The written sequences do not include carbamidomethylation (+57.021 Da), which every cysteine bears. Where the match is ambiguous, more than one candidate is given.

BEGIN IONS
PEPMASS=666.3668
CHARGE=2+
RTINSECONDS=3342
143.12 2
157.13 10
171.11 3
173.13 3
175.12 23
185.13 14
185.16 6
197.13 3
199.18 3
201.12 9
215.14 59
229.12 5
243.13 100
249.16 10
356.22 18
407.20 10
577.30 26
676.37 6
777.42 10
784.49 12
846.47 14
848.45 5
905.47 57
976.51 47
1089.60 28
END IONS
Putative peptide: LELAGATVGIMEK
Confidence in the match: 99%
Calculated mass: 1330.7166 Da
Mass error: +1.8 ppm
Explained intensity: 84%
Cleavages seen: 8 of 12
Precursor neutral mass: 1330.719 Da
Order not shown by the fragments: L1-E2, G9-I10, M11-K13
Explained peaks: y3 +MEK at 407.20 | y5 +GI at 577.30 | y6 +V at 676.37 | y7 +T at 777.42 | y8 +A at 848.45 | y9 +G at 905.47 | y10 +A at 976.51 | y11 +L at 1089.60 | b2 +LE at 243.13 | b3 +L at 356.22 | a2 at 215.14 | GI-CO internal at 143.12 | LA-CO internal at 157.13 | GI internal at 171.11 | TV-CO internal at 173.13 | LA internal at 185.13 | TV internal at 201.12

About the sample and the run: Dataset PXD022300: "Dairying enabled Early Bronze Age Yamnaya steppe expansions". Experimental condition: organism: Homo sapiens; material: dental calculus (ancient). Digest: trypsin. For these measurements the instrument was Q Exactive HF.